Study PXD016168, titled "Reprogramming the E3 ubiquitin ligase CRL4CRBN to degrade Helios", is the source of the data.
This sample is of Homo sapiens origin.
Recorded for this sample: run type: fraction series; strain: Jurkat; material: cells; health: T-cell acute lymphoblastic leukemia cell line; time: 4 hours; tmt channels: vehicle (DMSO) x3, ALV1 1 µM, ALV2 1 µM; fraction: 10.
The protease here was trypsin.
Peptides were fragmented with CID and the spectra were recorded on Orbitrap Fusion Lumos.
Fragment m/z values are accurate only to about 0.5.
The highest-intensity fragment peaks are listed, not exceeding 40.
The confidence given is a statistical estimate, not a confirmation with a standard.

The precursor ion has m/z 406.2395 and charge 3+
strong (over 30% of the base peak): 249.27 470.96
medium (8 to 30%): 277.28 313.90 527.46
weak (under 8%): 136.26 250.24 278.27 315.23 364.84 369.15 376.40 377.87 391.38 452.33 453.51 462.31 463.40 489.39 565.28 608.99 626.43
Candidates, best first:
1. YLWQHLK[+229.1629] | high
Modified residues: a TMT 6/10/11-plex tag on K7 | Monoisotopic mass: 1215.6967 Da | Precursor mass error: -0.0 ppm | Share of listed intensity explained: 84% | Bond coverage: 6 of 6 | Taxon: Homo sapiens | Residues whose order the peaks leave open: none
Peak assignments:
* 376.40 = y1
* 489.39 = y2
* 626.43 = y3
* 313.90 = y3^2
* 377.87 = y4^2
* 470.96 = y5^2
* 527.46 = y6^2
* 277.28 = b2
* 249.27 = a2